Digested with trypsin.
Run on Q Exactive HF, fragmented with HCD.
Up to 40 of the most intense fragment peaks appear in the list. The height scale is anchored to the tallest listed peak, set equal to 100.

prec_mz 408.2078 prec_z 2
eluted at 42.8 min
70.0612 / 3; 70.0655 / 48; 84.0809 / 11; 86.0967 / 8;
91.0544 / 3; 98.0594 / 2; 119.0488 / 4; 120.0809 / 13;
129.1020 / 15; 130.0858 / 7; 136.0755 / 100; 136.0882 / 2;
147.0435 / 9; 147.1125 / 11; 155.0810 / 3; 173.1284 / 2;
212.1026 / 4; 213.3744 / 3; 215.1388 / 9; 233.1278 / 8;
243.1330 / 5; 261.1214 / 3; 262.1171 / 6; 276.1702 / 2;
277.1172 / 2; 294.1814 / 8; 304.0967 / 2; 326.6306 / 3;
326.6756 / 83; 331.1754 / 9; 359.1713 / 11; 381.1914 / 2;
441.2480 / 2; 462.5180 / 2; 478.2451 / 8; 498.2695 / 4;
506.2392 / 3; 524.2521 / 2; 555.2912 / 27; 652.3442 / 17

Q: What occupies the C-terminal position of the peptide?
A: Lysine [K].

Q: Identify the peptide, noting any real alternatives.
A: YPGGFFK
Assignment confidence: secure

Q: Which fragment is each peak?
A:
  147.1125 y1+ +K
  294.1814 y2+ +F
  441.2480 y3+ +F
  498.2695 y4+ +G
  555.2912 y5+ +G
  652.3442 y6+ +P
  326.6756 y6++
  261.1214 b2+ +YP
  129.1020 y1-H2O+
  130.0858 y1-NH3+
  276.1702 y2-H2O+
  233.1278 a2+
  155.0810 internal PG
  212.1026 internal PGG
  262.1171 internal GGF
  359.1713 internal PGGF
  506.2392 internal PGGFF
  70.0655 imm. P
  84.0809 imm. K-NH3
  120.0809 imm. F
  136.0755 imm. Y

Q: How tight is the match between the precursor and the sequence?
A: Error -0.4 ppm vs. calculated m/z 408.2080.

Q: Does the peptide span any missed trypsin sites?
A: Count: 0.

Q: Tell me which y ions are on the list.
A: y1, y2, y3, y4, y5 and y6.

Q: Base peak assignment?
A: Peak m/z 136.0755 -> imm. Y: the immonium ion of tyrosine.